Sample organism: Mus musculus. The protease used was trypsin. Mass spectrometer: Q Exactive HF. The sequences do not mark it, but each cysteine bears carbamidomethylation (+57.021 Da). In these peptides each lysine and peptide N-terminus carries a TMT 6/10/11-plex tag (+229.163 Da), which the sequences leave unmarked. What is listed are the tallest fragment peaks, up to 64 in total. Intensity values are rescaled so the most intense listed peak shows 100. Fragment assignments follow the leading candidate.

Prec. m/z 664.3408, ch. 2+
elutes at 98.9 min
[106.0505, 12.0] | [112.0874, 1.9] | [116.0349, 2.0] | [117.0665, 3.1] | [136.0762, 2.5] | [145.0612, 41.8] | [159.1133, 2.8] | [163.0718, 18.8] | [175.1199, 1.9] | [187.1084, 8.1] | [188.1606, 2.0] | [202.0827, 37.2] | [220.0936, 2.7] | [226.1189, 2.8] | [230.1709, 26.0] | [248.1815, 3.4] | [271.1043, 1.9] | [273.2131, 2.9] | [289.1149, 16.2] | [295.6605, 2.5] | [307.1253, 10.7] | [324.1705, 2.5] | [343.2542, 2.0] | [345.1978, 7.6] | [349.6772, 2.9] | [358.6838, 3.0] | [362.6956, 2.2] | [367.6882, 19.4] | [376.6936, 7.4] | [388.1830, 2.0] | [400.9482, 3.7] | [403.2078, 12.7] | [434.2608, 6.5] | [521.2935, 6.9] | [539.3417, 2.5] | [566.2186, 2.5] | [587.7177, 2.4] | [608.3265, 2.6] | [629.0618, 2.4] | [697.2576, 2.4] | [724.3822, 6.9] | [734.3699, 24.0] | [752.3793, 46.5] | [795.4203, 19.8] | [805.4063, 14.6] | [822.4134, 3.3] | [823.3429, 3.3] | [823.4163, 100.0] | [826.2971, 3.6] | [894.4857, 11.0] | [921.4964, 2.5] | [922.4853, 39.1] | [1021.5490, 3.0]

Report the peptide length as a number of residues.
Number of residues: 13.

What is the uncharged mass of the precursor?
M = (m/z − 1.00728) × 2 = 1326.667 Da.

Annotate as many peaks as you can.
106.0505 = y(1); 145.0612 = y(2)-H2O; 159.1133 = VS-CO internal; 163.0718 = y(2); 187.1084 = VS internal; 202.0827 = y(3)-H2O; 220.0936 = y(3); 230.1709 = cleaved tag; 289.1149 = y(4)-H2O; 307.1253 = y(4); 388.1830 = y(5)-H2O; 434.2608 = b(2); 521.2935 = b(3); 608.3265 = b(4); 724.3822 = a(6); 734.3699 = b(6)-H2O; 752.3793 = b(6); 795.4203 = a(7); 805.4063 = b(7)-H2O; 823.4163 = b(7); 894.4857 = a(8); 922.4853 = b(8); 1021.5490 = b(9)

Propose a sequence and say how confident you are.
GFSSGSAVVSGGS
Est. probability: 0.99

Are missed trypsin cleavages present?
Zero.

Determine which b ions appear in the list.
b2, b3, b4, b6, b7, b8 and b9.

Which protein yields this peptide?
Keratin, type II cytoskeletal 2 epidermal (Krt2, Q3TTY5), residues 23 to 35; number of other genes with the same peptide: 1.